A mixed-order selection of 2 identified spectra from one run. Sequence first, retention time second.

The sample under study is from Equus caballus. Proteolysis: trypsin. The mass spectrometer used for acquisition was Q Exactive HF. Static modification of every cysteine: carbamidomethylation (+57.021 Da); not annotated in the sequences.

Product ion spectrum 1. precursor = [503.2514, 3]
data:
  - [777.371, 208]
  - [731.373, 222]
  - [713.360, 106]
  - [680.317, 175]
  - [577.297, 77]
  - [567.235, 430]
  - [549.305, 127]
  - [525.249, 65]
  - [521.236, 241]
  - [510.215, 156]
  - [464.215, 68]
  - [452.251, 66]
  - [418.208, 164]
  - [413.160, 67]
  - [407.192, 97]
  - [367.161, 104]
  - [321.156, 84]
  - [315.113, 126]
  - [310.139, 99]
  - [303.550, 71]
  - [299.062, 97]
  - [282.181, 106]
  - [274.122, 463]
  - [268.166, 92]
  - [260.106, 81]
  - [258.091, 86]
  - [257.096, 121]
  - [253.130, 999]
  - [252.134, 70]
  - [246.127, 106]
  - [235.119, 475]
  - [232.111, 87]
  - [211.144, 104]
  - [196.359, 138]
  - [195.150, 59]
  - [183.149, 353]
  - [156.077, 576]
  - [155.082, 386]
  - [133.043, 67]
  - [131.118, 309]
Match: GPPPDGPLPLGPCPH - very strong
Ions assigned:
156.08,y1
253.13,y2
413.16,y3
510.22,y4
567.24,y5
680.32,y6
777.37,y7
155.08,b2
252.13,b3
464.22,b5
521.24,b6
731.37,b8
235.12,y2-H2O
713.36,b8-H2O
183.15,internal PL-CO
211.14,internal PL
258.09,internal PC
268.17,internal GPL
310.14,internal PPD
315.11,internal GPC
367.16,internal PPDG
407.19,internal PPPD
525.25,internal PLGPC
577.30,internal PPDGPL
133.04,imm. C(cam)
RT (min): 50.7

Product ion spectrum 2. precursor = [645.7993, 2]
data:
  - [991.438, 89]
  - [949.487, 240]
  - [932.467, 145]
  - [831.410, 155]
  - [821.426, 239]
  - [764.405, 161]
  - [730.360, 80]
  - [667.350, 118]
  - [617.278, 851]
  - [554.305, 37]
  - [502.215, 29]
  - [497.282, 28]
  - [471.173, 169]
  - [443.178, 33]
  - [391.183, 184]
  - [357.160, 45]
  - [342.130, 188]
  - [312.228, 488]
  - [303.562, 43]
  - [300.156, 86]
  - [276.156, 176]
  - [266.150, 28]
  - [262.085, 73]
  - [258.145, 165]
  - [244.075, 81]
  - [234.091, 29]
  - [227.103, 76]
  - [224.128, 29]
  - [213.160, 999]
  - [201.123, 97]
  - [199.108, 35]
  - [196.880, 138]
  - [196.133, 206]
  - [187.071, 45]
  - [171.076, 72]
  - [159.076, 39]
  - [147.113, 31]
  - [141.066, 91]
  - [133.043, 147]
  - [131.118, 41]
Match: ADICTLPEDEK - very strong
Ions assigned:
147.11,y1
276.16,y2
391.18,y3
617.28,y5
730.36,y6
831.41,y7
991.44,y8
187.07,b2
300.16,b3
258.15,y2-H2O
502.22,y4-H2O
159.08,a2
342.13,internal PED
471.17,internal PEDE
133.04,imm. C(cam)
RT (min): 36.7